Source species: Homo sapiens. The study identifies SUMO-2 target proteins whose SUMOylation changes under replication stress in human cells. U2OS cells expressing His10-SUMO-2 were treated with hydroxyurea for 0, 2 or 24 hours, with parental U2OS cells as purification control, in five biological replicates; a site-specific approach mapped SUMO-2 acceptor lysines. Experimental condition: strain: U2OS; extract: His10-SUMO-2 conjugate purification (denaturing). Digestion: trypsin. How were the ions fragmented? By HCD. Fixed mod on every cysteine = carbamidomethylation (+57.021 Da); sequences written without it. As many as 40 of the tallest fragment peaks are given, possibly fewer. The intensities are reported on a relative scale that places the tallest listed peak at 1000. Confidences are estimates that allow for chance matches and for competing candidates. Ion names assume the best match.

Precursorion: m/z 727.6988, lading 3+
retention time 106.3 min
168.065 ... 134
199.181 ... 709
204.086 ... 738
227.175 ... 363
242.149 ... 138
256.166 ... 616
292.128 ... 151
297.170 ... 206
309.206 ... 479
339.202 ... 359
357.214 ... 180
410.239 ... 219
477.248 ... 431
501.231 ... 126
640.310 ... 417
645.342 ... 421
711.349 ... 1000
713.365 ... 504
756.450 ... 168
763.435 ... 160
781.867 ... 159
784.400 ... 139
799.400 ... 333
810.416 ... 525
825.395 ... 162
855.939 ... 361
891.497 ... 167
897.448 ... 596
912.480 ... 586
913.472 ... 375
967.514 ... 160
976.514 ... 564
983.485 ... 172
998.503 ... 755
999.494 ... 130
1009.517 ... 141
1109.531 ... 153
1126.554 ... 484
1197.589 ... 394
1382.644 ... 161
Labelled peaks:
y6 711.349
y9 998.503
b2 256.166
y8 897.448
y7 810.416
y10 1126.554
y4 477.248
y5 640.310
y11 1197.589
b8 913.472
b3-H2O 339.202
b4-H2O 410.239
b3 357.214
y10-NH3 1109.531
internal AYG 292.128
What it could be:
  (carb)-VLTAEELNAAQTSVAYGCIK - 0.99
Precursor error: -1.7 ppm
Share of listed intensity explained: 47%
Bond coverage: 11 of 19
From protein: Arginine--tRNA ligase, cytoplasmic (RARS1, P54136)
Measured neutral mass: 2180.075 Da
Residues the ladder does not order: V1-L2, A4-N8, G17-K20